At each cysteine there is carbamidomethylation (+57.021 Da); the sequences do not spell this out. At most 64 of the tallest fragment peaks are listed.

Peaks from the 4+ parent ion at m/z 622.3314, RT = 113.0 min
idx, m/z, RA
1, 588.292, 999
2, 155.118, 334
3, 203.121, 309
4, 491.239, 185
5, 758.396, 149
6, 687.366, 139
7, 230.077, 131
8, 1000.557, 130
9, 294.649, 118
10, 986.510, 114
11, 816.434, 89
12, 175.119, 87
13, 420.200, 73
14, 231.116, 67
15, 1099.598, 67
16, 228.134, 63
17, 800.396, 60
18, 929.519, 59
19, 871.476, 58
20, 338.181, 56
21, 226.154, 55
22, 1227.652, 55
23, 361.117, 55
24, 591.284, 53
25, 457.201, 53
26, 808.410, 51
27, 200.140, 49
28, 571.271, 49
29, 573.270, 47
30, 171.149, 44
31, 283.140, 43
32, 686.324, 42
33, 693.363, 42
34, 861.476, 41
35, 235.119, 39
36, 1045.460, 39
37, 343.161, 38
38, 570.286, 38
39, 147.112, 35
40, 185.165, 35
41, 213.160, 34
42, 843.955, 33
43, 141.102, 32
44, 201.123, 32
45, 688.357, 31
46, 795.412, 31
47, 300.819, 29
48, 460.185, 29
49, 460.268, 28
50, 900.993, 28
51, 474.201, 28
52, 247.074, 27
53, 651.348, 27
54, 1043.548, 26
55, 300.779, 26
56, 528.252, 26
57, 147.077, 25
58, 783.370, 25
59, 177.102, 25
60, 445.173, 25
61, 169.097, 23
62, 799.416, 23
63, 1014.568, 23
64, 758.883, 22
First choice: VMDNLNLPKPHQIDIAVPANMR
ID confidence: high, 99%
Modifications: none
Molecular formula: C108H180N32O31S2
Theoretical neutral mass: 2485.2934 Da
Intensity explained: 71%
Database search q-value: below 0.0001
From protein: Persulfide dioxygenase ETHE1, mitochondrial (Ethe1, A6J903)
Position in protein: 225-246
Species: Rattus norvegicus
Measured neutral mass: 2485.296 Da
Residues the ladder does not order: V1-M2, D3-N4, N6-L7, P8-H11, N20-M21
Ions assigned: PA-CO internal at 141.102 | PA internal at 169.097 | y1 at 175.119 | NL-CO internal at 200.140 | a2 at 203.121 | PK internal at 226.154 | NL internal at 228.134 | DN internal at 230.077 | b2 at 231.116 | PH internal at 235.119 | MD internal at 247.074 | PAN internal at 283.140 | y5^2 at 294.649 | DNL internal at 343.161 | MDN internal at 361.117 | y3 at 420.200 | DNLN internal at 457.201 | b4 at 460.185 | PKPH internal at 460.268 | MDNL internal at 474.201 | y4 at 491.239 | y5-NH3 at 571.271 | b5 at 573.270 | y5 at 588.292 | PHQID internal at 591.284 | y6 at 687.366 | y7 at 758.396 | b7-NH3 at 783.370 | b14-H2O^2 at 799.416 | b7 at 800.396 | b14^2 at 808.410 | y15^2 at 843.955 | y8 at 871.476 | y9 at 986.510 | y10 at 1099.598 | y11 at 1227.652

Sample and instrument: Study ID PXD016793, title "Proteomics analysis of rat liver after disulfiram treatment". Sample: Rattus norvegicus. Experimental condition: strain: Sprague-Dawley; material: liver; treatment: disulfiram; dose: 100 mg/kg body weight; medium: standard diet; time: 12 weeks. Protease used: trypsin. Acquired on Q Exactive with HCD.